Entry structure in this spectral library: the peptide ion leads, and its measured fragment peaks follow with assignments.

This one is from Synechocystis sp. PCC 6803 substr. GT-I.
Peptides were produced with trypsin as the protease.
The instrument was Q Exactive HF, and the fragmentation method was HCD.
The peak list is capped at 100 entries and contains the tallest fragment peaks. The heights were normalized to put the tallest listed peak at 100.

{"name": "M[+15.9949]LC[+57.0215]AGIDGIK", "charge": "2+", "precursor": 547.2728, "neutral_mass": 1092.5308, "peak_mz": [956.486, 946.508, 908.025, 892.457, 891.462, 885.516, 885.129, 833.419, 828.457, 821.420, 816.392, 815.410, 774.424, 771.919, 762.382, 757.423, 722.348, 691.391, 687.313, 673.388, 665.333, 659.315, 658.353, 628.322, 605.342, 602.353, 574.227, 567.362, 545.330, 539.367, 538.759, 536.278, 528.254, 517.209, 515.274, 499.286, 491.789, 478.748, 452.652, 440.160, 438.237, 432.246, 430.175, 429.215, 428.250, 421.158, 417.215, 406.740, 402.182, 397.960, 379.112, 373.153, 357.225, 357.158, 355.144, 343.162, 329.128, 317.218, 310.177, 309.156, 289.097, 286.141, 284.107, 283.104, 276.167, 272.161, 261.127, 260.197, 254.113, 233.132, 232.075, 216.106, 204.080, 201.124, 201.087, 197.129, 185.128, 183.149, 175.119, 173.129, 173.092, 171.113, 170.594, 169.134, 157.134, 155.081, 148.042, 147.113, 143.118, 141.102, 136.076, 133.043, 130.087, 130.033, 129.103, 124.112, 120.081, 86.097, 84.082, 84.045], "rel_int": [12.5, 9.1, 1.2, 5.3, 1.2, 5.0, 1.4, 63.3, 4.4, 2.3, 6.3, 2.0, 1.2, 1.4, 1.1, 1.8, 9.6, 2.2, 1.3, 39.4, 1.5, 2.3, 4.9, 1.8, 2.0, 24.7, 1.1, 5.9, 5.1, 4.2, 3.9, 1.5, 1.6, 4.2, 22.3, 1.7, 6.1, 21.7, 1.2, 3.9, 2.0, 13.2, 1.5, 1.3, 1.7, 14.6, 6.7, 1.2, 1.4, 1.1, 1.1, 1.2, 1.2, 8.7, 4.4, 1.2, 1.6, 25.8, 1.6, 1.3, 4.5, 1.5, 4.3, 1.3, 2.0, 7.6, 22.6, 1.6, 1.6, 100.0, 1.4, 1.2, 1.1, 10.7, 2.2, 5.6, 1.5, 1.8, 7.4, 20.0, 4.2, 2.0, 1.1, 31.0, 1.2, 1.2, 1.4, 25.2, 4.6, 5.9, 4.9, 13.4, 9.3, 5.5, 9.4, 3.5, 1.7, 37.8, 5.5, 4.0], "ann": ["", "y9+", "", "", "", "", "", "y8+", "", "", "y8-NH3+", "y8-H2O+", "", "", "", "", "", "", "", "y7+", "", "", "", "", "", "y6+", "", "", "y5+", "", "prec-NH3++", "", "", "", "prec-CH4SO++", "", "", "", "", "", "", "y4+", "", "", "", "b3+", "y8++", "", "internal LC[+57.0215]AG", "", "", "", "", "b3-CH4SO+", "", "internal GIDG", "", "y3+", "", "", "internal C[+57.0215]AG", "internal GID", "", "", "", "", "b2+", "y2+", "", "a2+", "internal C[+57.0215]A", "", "internal C[+57.0215]A-CO", "", "", "b2-CH4SO+", "", "", "", "", "", "internal GI", "", "", "", "", "", "y1+", "internal GI-CO", "", "", "Imm-C(cam)", "y1-NH3+", "", "y1-H2O+", "", "", "Imm-L/I", "Imm-K-NH3", ""]}
Probability correct: 99%

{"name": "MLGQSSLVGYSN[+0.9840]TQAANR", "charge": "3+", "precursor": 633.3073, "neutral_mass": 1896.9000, "peak_mz": [1181.551, 1166.551, 1164.531, 1163.544, 1082.487, 1066.579, 1064.471, 1052.512, 1036.515, 1025.466, 1007.453, 953.495, 951.454, 880.423, 873.451, 862.402, 854.426, 845.381, 844.391, 816.429, 798.417, 788.390, 779.378, 775.370, 758.352, 757.360, 741.342, 717.360, 713.343, 699.348, 689.367, 682.334, 681.339, 666.290, 660.343, 643.316, 604.274, 586.316, 586.265, 582.320, 578.280, 559.295, 551.265, 542.267, 524.344, 517.247, 473.235, 463.251, 431.237, 430.213, 423.152, 422.699, 411.260, 384.188, 383.265, 360.199, 343.172, 319.180, 314.206, 313.150, 312.192, 310.212, 308.124, 307.143, 304.191, 302.153, 299.172, 295.140, 294.181, 290.146, 289.162, 288.156, 286.104, 272.136, 270.145, 255.109, 251.102, 245.132, 230.114, 223.108, 221.092, 217.137, 216.098, 213.160, 212.103, 211.144, 203.066, 201.124, 199.108, 193.097, 186.087, 185.165, 184.108, 183.149, 175.119, 173.129, 171.113, 167.082, 147.113, 136.076], "rel_int": [8.6, 4.6, 3.3, 4.9, 61.6, 15.9, 17.7, 9.1, 2.4, 18.4, 4.8, 32.8, 12.4, 11.7, 11.1, 80.1, 55.5, 9.1, 17.7, 7.5, 5.4, 5.9, 4.6, 48.7, 4.4, 7.8, 29.1, 17.0, 4.3, 11.8, 4.4, 4.1, 3.6, 5.6, 47.4, 4.2, 7.3, 3.4, 8.1, 10.4, 9.6, 40.3, 34.8, 7.7, 4.2, 4.7, 5.2, 11.3, 70.4, 4.8, 3.9, 8.0, 13.0, 4.3, 6.9, 31.1, 2.4, 5.4, 4.5, 9.8, 29.6, 10.0, 4.6, 11.6, 4.7, 6.1, 6.7, 5.5, 5.1, 2.4, 14.7, 5.4, 3.9, 7.2, 6.4, 2.4, 2.4, 17.8, 9.5, 4.7, 13.2, 51.6, 5.7, 4.7, 25.2, 12.4, 5.7, 9.8, 15.2, 32.3, 5.8, 8.2, 5.1, 8.6, 13.8, 6.0, 15.1, 5.0, 4.6, 100.0], "ann": ["y11+", "", "y11-NH3+", "y11-H2O+", "y10+", "", "y10-H2O+", "", "b10+", "y9+", "y9-H2O+", "", "", "", "b9+", "y8+", "", "y8-NH3+", "y8-H2O+", "b8+", "b8-H2O+", "", "", "y7+", "", "y7-H2O+", "", "b7+", "", "b7-H2O+", "a7+", "y13-H2O++", "", "", "y6+", "y6-NH3+", "b6+", "", "b6-H2O+", "", "", "y5+", "", "y5-NH3+", "", "b5+", "", "", "y4+", "b4+", "internal GYSN[+0.9840]", "y8-H2O++", "", "", "", "y3+", "y3-NH3+", "", "", "", "", "", "internal GYS", "", "", "b3+", "internal LGQ", "", "", "", "y2+", "internal SSL", "", "y2-NH3+", "internal SSL-H2O", "", "internal YS", "b2+", "internal TQ", "internal YS-CO", "internal GY", "a2+", "internal QS", "internal LV", "internal TQ-H2O", "", "internal SN[+0.9840]", "internal SL", "", "internal GY-CO", "internal GQ", "internal LV-CO", "", "", "y1+", "internal SL-CO", "internal LG", "", "", "Imm-Y"]}
Probability correct: 99%

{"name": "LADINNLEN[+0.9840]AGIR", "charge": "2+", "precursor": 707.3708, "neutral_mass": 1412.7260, "peak_mz": [1311.629, 1300.651, 1254.638, 1229.614, 1212.591, 1116.525, 1114.591, 1099.509, 1097.559, 1047.487, 1045.492, 1012.470, 1001.501, 984.477, 974.453, 959.451, 957.429, 952.481, 901.946, 887.458, 885.507, 870.435, 859.427, 845.902, 845.400, 842.392, 838.441, 836.887, 773.415, 755.405, 753.344, 745.383, 737.377, 698.866, 670.317, 660.332, 644.372, 642.320, 641.328, 624.300, 596.304, 579.279, 570.288, 540.768, 531.288, 528.239, 527.282, 514.260, 513.857, 513.280, 511.216, 510.256, 509.273, 485.283, 457.204, 419.188, 416.262, 414.199, 413.240, 385.245, 369.250, 345.225, 343.162, 342.178, 327.203, 325.151, 318.093, 305.165, 304.211, 300.676, 300.155, 300.083, 298.213, 288.203, 275.171, 258.145, 256.166, 253.191, 237.123, 229.118, 229.093, 228.135, 209.350, 209.338, 203.067, 201.124, 199.181, 187.071, 185.165, 185.129, 185.056, 183.113, 175.119, 175.072, 157.134, 147.113, 136.076, 130.086, 129.103, 101.071], "rel_int": [2.5, 3.0, 1.7, 36.2, 5.1, 36.7, 12.8, 2.0, 2.3, 2.5, 35.7, 6.4, 92.0, 14.5, 25.7, 2.2, 2.0, 2.3, 1.7, 38.5, 1.9, 5.6, 10.8, 10.8, 8.2, 1.7, 1.8, 1.8, 31.8, 2.7, 2.3, 5.2, 2.1, 1.7, 1.9, 68.7, 6.0, 10.2, 2.6, 10.9, 7.1, 2.1, 5.5, 1.9, 43.0, 2.8, 2.7, 2.7, 1.7, 2.8, 2.8, 2.3, 1.9, 5.0, 2.2, 6.4, 80.4, 3.0, 5.3, 24.6, 5.1, 21.9, 5.2, 8.5, 6.9, 1.8, 9.3, 2.2, 9.3, 1.7, 100.0, 6.1, 17.7, 2.6, 2.2, 2.3, 5.4, 6.2, 2.4, 8.1, 5.6, 8.9, 15.0, 10.7, 2.5, 38.6, 1.8, 1.8, 2.3, 63.8, 2.7, 3.0, 24.9, 3.2, 58.4, 1.8, 2.0, 2.9, 2.4, 1.8], "ann": ["", "y12+", "", "y11+", "y11-NH3+", "", "y10+", "", "y10-NH3+", "", "", "", "y9+", "y9-NH3+", "", "", "", "", "", "y8+", "", "y8-NH3+", "", "", "", "", "", "", "y7+", "y7-H2O+", "", "", "b7-NH3+", "", "", "y6+", "", "y6-H2O+", "b6+", "b6-NH3+", "", "", "", "", "y5+", "", "b5+", "y5-NH3+", "", "", "", "b5-NH3+", "b5-H2O+", "", "internal DINN", "", "y4+", "internal ADIN", "b4+", "a4+", "", "y3+", "internal DIN", "internal INN", "", "", "", "", "", "", "b3+", "", "", "y2+", "", "", "", "", "", "internal DI", "internal NN", "internal IN", "", "", "", "internal DI-CO", "", "internal AD", "", "b2+", "", "", "y1+", "", "a2+", "", "", "", "", ""]}
Probability correct: 99%

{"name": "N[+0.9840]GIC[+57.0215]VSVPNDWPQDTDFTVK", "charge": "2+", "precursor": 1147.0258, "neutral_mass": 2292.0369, "peak_mz": [1847.891, 1823.881, 1748.816, 1709.824, 1681.812, 1680.818, 1661.785, 1638.785, 1626.793, 1562.713, 1545.698, 1544.705, 1478.752, 1465.660, 1416.614, 1401.670, 1391.724, 1352.613, 1351.606, 1344.731, 1341.747, 1278.613, 1277.751, 1236.591, 1163.611, 1130.705, 1129.702, 1111.691, 1108.600, 1092.577, 1081.627, 1069.419, 1050.510, 1032.502, 991.521, 953.448, 951.424, 934.411, 933.409, 878.441, 853.348, 825.403, 781.861, 779.372, 738.319, 731.340, 713.329, 710.373, 708.335, 704.288, 686.322, 685.336, 658.350, 656.325, 638.315, 632.271, 622.321, 614.261, 609.321, 604.274, 597.231, 595.250, 557.221, 545.239, 523.251, 517.245, 515.191, 513.210, 506.224, 500.220, 494.297, 454.230, 446.171, 436.218, 432.155, 428.196, 426.234, 424.182, 418.175, 409.207, 355.161, 347.229, 347.139, 341.146, 340.186, 339.203, 331.144, 329.128, 327.129, 286.140, 274.122, 260.106, 258.144, 243.134, 240.134, 232.111, 229.118, 209.746, 201.124, 175.119], "rel_int": [2.2, 2.7, 13.6, 2.9, 2.2, 1.9, 6.4, 5.6, 2.1, 100.0, 8.3, 5.3, 6.0, 2.8, 2.7, 2.5, 3.3, 2.9, 2.9, 2.6, 13.2, 7.0, 6.6, 17.1, 5.0, 6.1, 5.7, 2.4, 7.3, 4.0, 3.4, 5.5, 40.4, 2.7, 3.1, 2.1, 2.3, 2.4, 1.9, 7.1, 4.4, 4.4, 3.4, 9.2, 2.2, 2.8, 4.4, 8.5, 3.1, 2.1, 1.9, 2.4, 1.9, 2.2, 2.4, 5.8, 7.5, 15.2, 2.4, 2.7, 2.4, 6.0, 3.7, 6.6, 17.1, 5.4, 3.5, 4.3, 3.3, 2.2, 3.8, 21.8, 13.0, 1.9, 2.5, 3.9, 4.9, 3.0, 2.5, 2.5, 9.3, 2.3, 3.7, 15.7, 2.2, 2.4, 3.6, 10.5, 3.3, 8.6, 1.8, 6.6, 1.9, 1.9, 1.9, 5.3, 3.4, 4.0, 2.9, 2.0], "ann": ["y16+", "", "y15+", "", "", "", "y14+", "", "", "y13+", "y13-NH3+", "y13-H2O+", "", "y12+", "", "", "", "y11+ iso1", "y11+", "", "", "", "", "y10+", "", "", "", "", "", "", "", "", "y9+", "y9-H2O+", "", "", "", "", "", "", "", "y7+", "y13++", "", "internal PNDWPQ", "b7+", "b7-H2O+", "y6+", "", "internal PQDTDF", "", "", "", "", "", "b6+", "", "b6-H2O+", "y5+", "a6+", "", "", "internal PQDTD", "b5+", "", "a5+", "", "internal PNDW", "", "", "y4+", "", "b4+", "", "", "", "", "", "a4+", "", "", "y3+", "internal C[+57.0215]VS", "internal PQD", "", "", "internal GIC[+57.0215]", "internal C[+57.0215]VS-H2O", "internal PND", "b3+", "internal IC[+57.0215]", "internal C[+57.0215]V", "a3+", "", "", "internal C[+57.0215]V-CO", "", "", "internal TV", ""]}
Probability correct: 98%